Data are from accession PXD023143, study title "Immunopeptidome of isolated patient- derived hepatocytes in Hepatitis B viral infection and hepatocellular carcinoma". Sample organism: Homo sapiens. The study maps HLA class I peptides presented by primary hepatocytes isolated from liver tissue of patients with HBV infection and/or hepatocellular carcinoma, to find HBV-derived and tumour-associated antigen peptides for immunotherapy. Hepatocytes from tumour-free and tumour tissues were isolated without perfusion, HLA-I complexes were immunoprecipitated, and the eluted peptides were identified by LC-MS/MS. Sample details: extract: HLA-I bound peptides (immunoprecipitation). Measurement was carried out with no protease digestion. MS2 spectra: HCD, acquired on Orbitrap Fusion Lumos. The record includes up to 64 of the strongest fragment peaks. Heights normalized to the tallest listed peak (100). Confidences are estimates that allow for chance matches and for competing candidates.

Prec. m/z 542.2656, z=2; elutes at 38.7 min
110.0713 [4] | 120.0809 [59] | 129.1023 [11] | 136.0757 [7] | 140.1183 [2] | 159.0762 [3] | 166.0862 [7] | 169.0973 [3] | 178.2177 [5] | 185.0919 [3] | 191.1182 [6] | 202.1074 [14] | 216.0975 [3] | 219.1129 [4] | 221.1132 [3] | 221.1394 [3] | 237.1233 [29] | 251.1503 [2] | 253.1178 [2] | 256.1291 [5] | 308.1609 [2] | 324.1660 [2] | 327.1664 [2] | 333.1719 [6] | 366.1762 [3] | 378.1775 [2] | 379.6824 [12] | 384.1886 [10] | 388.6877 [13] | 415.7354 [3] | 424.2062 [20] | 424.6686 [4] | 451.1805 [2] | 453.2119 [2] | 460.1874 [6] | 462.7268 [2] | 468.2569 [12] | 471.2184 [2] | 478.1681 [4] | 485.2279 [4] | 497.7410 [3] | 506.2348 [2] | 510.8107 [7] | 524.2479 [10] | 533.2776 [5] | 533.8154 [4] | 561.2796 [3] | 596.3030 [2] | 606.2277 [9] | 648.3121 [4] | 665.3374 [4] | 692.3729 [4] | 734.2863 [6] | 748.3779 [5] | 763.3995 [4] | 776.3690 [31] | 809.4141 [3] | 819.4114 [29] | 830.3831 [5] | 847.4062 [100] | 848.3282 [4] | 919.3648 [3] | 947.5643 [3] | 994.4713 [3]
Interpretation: RPYGSSQAFA (0.99)
Theoretical neutral mass: 1082.5145 Da
Matched intensity: 60%
Cleavages seen: 5 of 9
Peaks accounted for: 120.0809 (immonium F) | 136.0757 (immonium Y) | 216.0975 (int SQ) | 219.1129 (y2-H2O) | 237.1233 (y2) | 308.1609 (y3) | 379.6824 (b7-H2O²⁺) | 388.6877 (b7²⁺) | 424.2062 (b8²⁺) | 497.7410 (b9²⁺) | 561.2796 (b5) | 648.3121 (b6) | 748.3779 (a7) | 776.3690 (b7) | 819.4114 (a8) | 847.4062 (b8) | 994.4713 (b9)